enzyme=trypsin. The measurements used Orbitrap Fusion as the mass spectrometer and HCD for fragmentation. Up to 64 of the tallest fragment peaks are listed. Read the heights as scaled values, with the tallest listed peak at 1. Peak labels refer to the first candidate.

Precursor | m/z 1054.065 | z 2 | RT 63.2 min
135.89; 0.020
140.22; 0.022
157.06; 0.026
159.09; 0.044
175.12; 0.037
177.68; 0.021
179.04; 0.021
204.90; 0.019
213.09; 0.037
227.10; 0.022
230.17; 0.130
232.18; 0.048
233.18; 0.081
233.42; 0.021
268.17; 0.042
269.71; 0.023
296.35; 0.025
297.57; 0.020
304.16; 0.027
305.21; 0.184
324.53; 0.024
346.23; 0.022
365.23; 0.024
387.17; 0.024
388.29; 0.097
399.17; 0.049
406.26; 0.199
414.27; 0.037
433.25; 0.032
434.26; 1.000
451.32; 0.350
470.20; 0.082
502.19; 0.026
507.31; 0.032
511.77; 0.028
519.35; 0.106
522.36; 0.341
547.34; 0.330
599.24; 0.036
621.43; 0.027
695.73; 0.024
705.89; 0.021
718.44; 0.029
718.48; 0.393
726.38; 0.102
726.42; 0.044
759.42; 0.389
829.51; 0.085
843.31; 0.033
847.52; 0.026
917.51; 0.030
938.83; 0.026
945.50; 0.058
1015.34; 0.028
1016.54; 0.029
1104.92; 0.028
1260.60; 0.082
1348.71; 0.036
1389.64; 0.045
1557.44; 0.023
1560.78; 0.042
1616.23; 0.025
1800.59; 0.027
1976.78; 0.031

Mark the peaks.
  451.32 y1
  522.36 y2
  621.43 y3
  718.48 y4
  847.52 y5
  1348.71 y9
  1560.78 y11
  434.26 b1
  547.34 b2
  759.42 b4
  945.50 b5
  1016.54 b6
  1260.60 b8
  1389.64 b9
  829.51 y5-18
  406.26 a1
  519.35 a2
  917.51 a5
  213.09 int. PD
  227.10 int. EP
  268.17 int. PVA
  387.17 int. WAE
  399.17 int. PDW
  470.20 int. PDWA
  502.19 int. DWAE
  599.24 int. PDWAE
  159.09 Imm-W
  305.21 cleaved tag

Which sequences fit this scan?
[TMTpro]-ELPDWAEDEPVAK[TMTpro] (99%)

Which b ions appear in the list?
b1, b2, b4, b5, b6, b8 and b9.

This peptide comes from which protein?
Aldehyde dehydrogenase, dimeric NADP-preferring (Aldh3a1, P11883), residues 77 to 89.

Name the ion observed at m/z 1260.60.
m/z: 1260.60 | Ion: b8 | Description: the first 8 residues (ELPDWAED), charge 1+

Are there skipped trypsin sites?
No.